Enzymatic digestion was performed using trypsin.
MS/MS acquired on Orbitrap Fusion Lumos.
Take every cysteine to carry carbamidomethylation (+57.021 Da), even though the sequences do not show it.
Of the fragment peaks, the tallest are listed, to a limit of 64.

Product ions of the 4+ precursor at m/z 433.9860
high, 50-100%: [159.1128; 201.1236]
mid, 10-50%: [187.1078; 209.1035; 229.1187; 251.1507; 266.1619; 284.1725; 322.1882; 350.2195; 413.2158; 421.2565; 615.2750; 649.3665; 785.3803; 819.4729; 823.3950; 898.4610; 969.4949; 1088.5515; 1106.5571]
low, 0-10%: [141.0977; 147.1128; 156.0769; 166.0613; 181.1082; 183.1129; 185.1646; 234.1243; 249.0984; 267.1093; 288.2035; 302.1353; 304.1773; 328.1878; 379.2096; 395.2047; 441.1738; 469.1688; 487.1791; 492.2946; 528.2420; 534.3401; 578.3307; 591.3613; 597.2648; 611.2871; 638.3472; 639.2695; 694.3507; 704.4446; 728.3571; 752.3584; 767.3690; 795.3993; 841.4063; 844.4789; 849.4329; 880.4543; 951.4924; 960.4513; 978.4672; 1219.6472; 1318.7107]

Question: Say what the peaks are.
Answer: 147.1128 y1; 284.1725 y2; 413.2158 y3; 528.2420 y4; 615.2750 y5; 728.3571 y6; 785.3803 y7; 898.4610 y8; 969.4949 y9; 1106.5571 y10; 1219.6472 y11; 1318.7107 y12; 187.1078 b2; 302.1353 b3; 266.1619 y2-H2O; 395.2047 y3-H2O; 597.2648 y5-H2O; 767.3690 y7-H2O; 880.4543 y8-H2O; 951.4924 y9-H2O; 1088.5515 y10-H2O; 159.1128 a2; 181.1082 internal-HA-CO; 183.1129 internal-IS-H2O; 201.1236 internal-IS; 209.1035 internal-HA; 229.1187 internal-DL; 249.0984 internal-EH-H2O; 251.1507 internal-IH; 267.1093 internal-EH; 322.1882 internal-IHA; 328.1878 internal-VDL; 350.2195 internal-VIH; 379.2096 internal-HALG; 421.2565 internal-VIHA; 469.1688 internal-SDEH

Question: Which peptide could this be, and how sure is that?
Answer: SVDLVIHALGISDEHK
How sure: secure
Lower-ranked matches: none in contention

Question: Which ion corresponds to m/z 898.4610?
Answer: The signal at m/z 898.4610 corresponds to y8, namely the last 8 residues (LGISDEHK), charge 1+.

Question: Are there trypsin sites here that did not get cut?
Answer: Missed cleavages: none.

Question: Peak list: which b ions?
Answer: b2 and b3.